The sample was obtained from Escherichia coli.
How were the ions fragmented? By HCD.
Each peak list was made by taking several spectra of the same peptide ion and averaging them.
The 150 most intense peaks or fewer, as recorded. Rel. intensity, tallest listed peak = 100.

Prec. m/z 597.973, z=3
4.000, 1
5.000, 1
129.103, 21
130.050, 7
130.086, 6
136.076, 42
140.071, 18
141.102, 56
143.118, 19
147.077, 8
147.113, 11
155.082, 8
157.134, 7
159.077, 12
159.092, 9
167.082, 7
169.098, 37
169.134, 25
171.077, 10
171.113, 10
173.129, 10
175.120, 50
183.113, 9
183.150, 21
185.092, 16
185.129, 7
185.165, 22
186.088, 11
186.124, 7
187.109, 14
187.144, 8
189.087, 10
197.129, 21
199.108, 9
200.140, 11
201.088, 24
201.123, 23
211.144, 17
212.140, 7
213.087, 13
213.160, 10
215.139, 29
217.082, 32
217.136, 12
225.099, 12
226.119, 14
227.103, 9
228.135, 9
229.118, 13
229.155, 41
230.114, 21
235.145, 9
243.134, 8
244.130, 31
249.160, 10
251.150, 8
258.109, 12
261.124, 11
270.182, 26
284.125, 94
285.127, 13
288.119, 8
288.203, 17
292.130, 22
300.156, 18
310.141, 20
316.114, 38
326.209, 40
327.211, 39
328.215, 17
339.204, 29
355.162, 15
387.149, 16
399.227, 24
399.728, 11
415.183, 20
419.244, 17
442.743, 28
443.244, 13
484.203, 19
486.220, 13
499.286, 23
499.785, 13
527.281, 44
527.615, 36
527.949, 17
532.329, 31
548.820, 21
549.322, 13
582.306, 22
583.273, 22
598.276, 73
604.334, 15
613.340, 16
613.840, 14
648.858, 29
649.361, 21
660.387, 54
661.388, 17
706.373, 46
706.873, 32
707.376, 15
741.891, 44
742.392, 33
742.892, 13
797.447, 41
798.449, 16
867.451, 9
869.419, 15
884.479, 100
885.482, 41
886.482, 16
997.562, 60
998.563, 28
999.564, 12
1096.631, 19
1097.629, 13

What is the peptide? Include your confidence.
E[Glu->pyro-Glu]TPADAEVISHQLMLR, 0.99

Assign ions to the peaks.
y1 = 175.12 | a2 = 185.09 | b2 = 213.09 | int(ADA) = 258.11 | int(PAD) = 284.13 | int(PAD) isotope = 285.13 | y2 = 288.20 | b3-H2O = 292.13 | int(AEV) = 300.16 | b3 = 310.14 | int(DAE) = 316.11 | int(PADA) = 355.16 | int(ADAE) = 387.15 | y6²⁺ = 399.23 | y6²⁺ isotope = 399.73 | int(DAEV) = 415.18 | y3 = 419.24 | y7²⁺ = 442.74 | y7²⁺ isotope = 443.24 | int(PADAE) = 484.20 | y8²⁺ = 499.29 | y8²⁺ isotope = 499.79 | y14³⁺ = 527.28 | y14³⁺ isotope = 527.62 | y14³⁺ 2nd isotope = 527.95 | y4 = 532.33 | y9²⁺ = 548.82 | y9²⁺ isotope = 549.32 | int(PADAEV) = 583.27 | y10-H2O²⁺ = 604.33 | y10²⁺ = 613.34 | y10²⁺ isotope = 613.84 | y11²⁺ = 648.86 | y11²⁺ isotope = 649.36 | y5 = 660.39 | y5 isotope = 661.39 | y12²⁺ = 706.37 | y12²⁺ isotope = 706.87 | y12²⁺ 2nd isotope = 707.38 | y13²⁺ = 741.89 | y13²⁺ isotope = 742.39 | y13²⁺ 2nd isotope = 742.89 | y6 = 797.45 | y6 isotope = 798.45 | y7-NH3 = 867.45 | y7 = 884.48 | y7 isotope = 885.48 | y7 2nd isotope = 886.48 | y8 = 997.56 | y8 isotope = 998.56 | y8 2nd isotope = 999.56 | y9 = 1096.63 | y9 isotope = 1097.63